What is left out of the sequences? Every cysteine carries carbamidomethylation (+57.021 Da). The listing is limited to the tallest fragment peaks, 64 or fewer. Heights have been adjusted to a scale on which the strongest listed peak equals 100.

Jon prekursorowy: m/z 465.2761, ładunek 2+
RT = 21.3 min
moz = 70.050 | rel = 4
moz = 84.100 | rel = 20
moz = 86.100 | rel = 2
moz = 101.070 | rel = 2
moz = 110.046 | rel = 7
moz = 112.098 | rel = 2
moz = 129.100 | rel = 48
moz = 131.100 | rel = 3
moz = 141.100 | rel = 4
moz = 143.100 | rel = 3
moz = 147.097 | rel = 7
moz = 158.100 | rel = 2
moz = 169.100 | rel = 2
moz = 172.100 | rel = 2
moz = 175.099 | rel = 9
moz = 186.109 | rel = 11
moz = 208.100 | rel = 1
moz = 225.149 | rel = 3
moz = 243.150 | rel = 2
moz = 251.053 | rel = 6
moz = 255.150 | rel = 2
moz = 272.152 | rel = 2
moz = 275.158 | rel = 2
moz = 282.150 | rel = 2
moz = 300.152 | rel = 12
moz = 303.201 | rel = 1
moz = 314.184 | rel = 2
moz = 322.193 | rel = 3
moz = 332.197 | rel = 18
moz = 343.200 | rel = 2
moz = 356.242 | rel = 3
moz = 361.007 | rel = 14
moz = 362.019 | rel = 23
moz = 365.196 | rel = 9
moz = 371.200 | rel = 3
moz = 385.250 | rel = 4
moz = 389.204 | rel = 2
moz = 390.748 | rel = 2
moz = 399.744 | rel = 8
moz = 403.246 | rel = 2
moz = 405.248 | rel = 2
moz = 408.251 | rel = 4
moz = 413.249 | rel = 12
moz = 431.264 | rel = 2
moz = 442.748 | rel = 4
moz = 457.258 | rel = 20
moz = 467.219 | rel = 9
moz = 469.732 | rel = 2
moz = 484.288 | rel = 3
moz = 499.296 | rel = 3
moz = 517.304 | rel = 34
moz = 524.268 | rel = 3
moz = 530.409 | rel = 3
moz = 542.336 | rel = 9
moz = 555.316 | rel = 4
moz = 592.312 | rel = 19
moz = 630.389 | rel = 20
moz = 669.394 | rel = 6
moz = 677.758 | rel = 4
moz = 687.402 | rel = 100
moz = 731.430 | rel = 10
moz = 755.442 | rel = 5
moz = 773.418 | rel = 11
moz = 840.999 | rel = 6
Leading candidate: GGKGLGKGGAK - 98%
Modified residues: none
Precursor error: -8.3 ppm
Intensity explained: 46%
Organism: Homo sapiens
Order not fixed by the main ion series: G6-K7, G8-K11
What each peak is:
- y4, 332.197
- y6, 517.304
- y7, 630.389
- y8, 687.402
- y9++, 408.251
- b3, 243.150
- b5, 413.249
- y1-H2O, 129.100
- y9-NH3++, 399.744
- b4-H2O, 282.150
- a5, 385.250

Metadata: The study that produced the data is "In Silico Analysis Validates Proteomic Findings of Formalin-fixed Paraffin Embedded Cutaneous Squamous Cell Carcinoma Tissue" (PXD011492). The sample was obtained from Homo sapiens. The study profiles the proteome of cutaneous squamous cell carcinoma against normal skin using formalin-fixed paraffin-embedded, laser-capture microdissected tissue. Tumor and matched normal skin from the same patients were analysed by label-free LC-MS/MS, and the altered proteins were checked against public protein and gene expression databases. Recorded for this sample: material: skin tissue, formalin-fixed paraffin-embedded, laser-capture microdissected; clinical group: cutaneous squamous cell carcinoma tumor. The proteins underwent trypsin digestion. Analysis was carried out on LTQ Orbitrap.